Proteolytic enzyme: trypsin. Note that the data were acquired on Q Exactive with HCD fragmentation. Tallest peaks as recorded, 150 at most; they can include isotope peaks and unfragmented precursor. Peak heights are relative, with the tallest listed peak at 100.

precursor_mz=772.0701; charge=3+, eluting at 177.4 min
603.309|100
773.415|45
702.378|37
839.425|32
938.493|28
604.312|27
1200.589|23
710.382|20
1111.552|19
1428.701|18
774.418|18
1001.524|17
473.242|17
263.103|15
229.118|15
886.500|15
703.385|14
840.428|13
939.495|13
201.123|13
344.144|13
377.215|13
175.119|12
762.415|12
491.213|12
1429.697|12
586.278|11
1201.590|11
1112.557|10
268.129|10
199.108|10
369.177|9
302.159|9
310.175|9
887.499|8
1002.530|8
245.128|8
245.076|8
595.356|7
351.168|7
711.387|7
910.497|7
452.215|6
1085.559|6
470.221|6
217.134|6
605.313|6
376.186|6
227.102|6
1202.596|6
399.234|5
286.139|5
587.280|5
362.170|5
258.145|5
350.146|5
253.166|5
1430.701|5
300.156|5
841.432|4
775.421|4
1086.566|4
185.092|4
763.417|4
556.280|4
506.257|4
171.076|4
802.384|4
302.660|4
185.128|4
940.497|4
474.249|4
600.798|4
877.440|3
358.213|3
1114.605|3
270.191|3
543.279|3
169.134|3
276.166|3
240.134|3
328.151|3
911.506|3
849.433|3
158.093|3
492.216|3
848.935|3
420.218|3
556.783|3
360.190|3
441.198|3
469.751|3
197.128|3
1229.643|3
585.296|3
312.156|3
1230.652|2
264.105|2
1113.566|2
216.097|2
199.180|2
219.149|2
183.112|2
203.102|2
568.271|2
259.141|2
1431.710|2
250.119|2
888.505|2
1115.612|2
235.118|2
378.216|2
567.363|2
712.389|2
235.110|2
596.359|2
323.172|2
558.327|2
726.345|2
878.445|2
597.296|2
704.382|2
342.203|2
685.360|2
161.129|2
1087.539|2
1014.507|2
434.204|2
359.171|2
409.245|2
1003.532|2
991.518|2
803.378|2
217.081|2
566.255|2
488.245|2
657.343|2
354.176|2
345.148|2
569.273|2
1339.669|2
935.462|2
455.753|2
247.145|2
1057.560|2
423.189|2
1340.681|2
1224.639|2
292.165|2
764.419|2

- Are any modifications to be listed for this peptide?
  No modifications to list.

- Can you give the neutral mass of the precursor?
  2313.188 Da, obtained as 3 × (m/z − 1.00728).

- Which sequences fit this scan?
  LREPVDEVFDLDLAVPETTR
Conf.: firm, 99%
Lower-ranked matches: n/a

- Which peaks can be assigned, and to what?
  175.119 [y1]; 276.166 [y2]; 377.215 [y3]; 506.257 [y4]; 603.309 [y5]; 302.159 [y5(2+)]; 702.378 [y6]; 886.500 [y8]; 1001.524 [y9]; 1114.605 [y10]; 1229.643 [y11]; 270.191 [b2]; 399.234 [b3]; 595.356 [b5]; 710.382 [b6]; 839.425 [b7]; 420.218 [b7(2+)]; 938.493 [b8]; 469.751 [b8(2+)]; 1085.559 [b9]; 543.279 [b9(2+)]; 1200.589 [b10]; 600.798 [b10(2+)]; 657.343 [b11(2+)]; 1428.701 [b12]; 158.093 [y1-NH3]; 259.141 [y2-NH3]; 360.190 [y3-NH3]; 488.245 [y4-H2O]; 585.296 [y5-H2O]; 586.278 [y5-NH3]; 253.166 [b2-NH3]; 240.134 [b4-NH3(2+)]; 567.363 [a5]; 910.497 [a8]; 169.134 [int PV-CO]; 185.092 [int TT-H2O]; 185.128 [int LA]; 197.128 [int PV]; 199.108 [int EP-CO]; 201.123 [int EV-CO]; 203.102 [int TT]; 217.081 [int DE-CO]; 219.149 [int VF-CO]; 227.102 [int EP]; 229.118 [int EV]; 235.110 [int FD-CO]; 245.076 [int DE]; 247.145 [int VF]; 263.103 [int FD]; 300.156 [int DLA]; 312.156 [int PVD]; 328.151 [int PET]; 342.203 [int LDL]; 344.144 [int VDE]; 362.170 [int VFD]; 376.186 [int EVF]; 441.198 [int EPVD]; 491.213 [int DEVF]; 264.105 [int FD M+1]; 302.660 [y5(2+) M+1]; 345.148 [int VDE M+1]; 378.216 [y3 M+1]; 492.216 [int DEVF M+1]; 587.280 [y5-NH3 M+1]; 596.359 [b5 M+1]; 604.312 [y5 M+1]; 605.313 [y5 M+2]; 703.385 [y6 M+1]; 704.382 [y6 M+2]; 711.387 [b6 M+1]; 712.389 [b6 M+2]; 840.428 [b7 M+1]; 841.432 [b7 M+2]; 887.499 [y8 M+1]; 888.505 [y8 M+2]; 911.506 [a8 M+1]; 939.495 [b8 M+1]; 940.497 [b8 M+2]; 1002.530 [y9 M+1]; 1003.532 [y9 M+2]; 1086.566 [b9 M+1]; 1115.612 [y10 M+1]; 1201.590 [b10 M+1]; 1202.596 [b10 M+2]; 1230.652 [y11 M+1]; 1429.697 [b12 M+1]; 1430.701 [b12 M+2]; 1431.710 [b12 M+3]

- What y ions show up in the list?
  y1, y2, y3, y4, y5, y6, y8, y9, y10 and y11.

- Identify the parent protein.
  Sterile alpha motif domain-containing protein 14 (Samd14, Q8K070), residues 6 to 25.

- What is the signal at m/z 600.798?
  Ion b10(2+) is the peak at m/z 600.798: the first 10 residues (LREPVDEVFD), charge 2+.

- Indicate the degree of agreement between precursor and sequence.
  A theoretical m/z of 772.0690 puts the error at +1.4 ppm.